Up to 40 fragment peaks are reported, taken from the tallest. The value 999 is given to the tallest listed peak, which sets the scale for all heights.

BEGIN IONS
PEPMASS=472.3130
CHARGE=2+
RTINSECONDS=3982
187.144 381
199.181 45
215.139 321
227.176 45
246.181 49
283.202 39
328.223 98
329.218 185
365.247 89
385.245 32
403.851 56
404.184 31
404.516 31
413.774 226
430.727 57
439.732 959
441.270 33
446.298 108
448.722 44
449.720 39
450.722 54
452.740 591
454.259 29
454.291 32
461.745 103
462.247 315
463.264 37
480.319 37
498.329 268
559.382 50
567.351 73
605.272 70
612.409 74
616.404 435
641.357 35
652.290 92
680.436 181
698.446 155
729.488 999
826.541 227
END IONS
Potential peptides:
1. TLIGLSIKV (99%)
Formula: C44H82N10O12; Monoisotopic mass: 942.6114 Da; Precursor error: +0.1 ppm; Matched intensity: 60%; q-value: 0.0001; Protein: Cytosolic iron-sulfur assembly component 2B (CIAO2B, Q9Y3D0); Measured neutral mass: 942.611 Da; Order not shown by the fragments: T1-L2, S6-I7
What each peak is: 187.144 [a2] | 199.181 [int LI-CO] | 215.139 [b2] | 227.176 [int LI] | 246.181 [y2] | 328.223 [b3] | 329.218 [int SIK] | 365.247 [y7(2+)] | 385.245 [b4] | 413.774 [b8(2+)] | 446.298 [y4] | 480.319 [b5-H2O] | 498.329 [b5] | 559.382 [y5] | 567.351 [b6-H2O] | 616.404 [y6] | 680.436 [b7-H2O] | 698.446 [b7] | 729.488 [y7] | 826.541 [b8]

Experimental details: Taxonomy: Homo sapiens. Immunopeptidome study searching for HLA class I ligands derived from upstream open reading frames (uORFs) in malignant and benign tissues to find tumor-associated antigens. This deposit holds only benign CD34-enriched hematopoietic progenitor cells from five donors, each measured in 3 to 5 technical replicate injections. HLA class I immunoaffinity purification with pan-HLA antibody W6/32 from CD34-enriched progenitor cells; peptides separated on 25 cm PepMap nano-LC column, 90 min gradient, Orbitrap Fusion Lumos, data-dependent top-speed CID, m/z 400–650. Experimental condition: material: CD34-enriched hematopoietic progenitor cells from mobilized blood; clinical group: benign (no hematological malignancy); extract: HLA class I peptides (W6/32 immunoaffinity); method: nano-LC-MS/MS, Orbitrap Fusion Lumos, CID, positive. Protease: none. The spectra were recorded with CID fragmentation.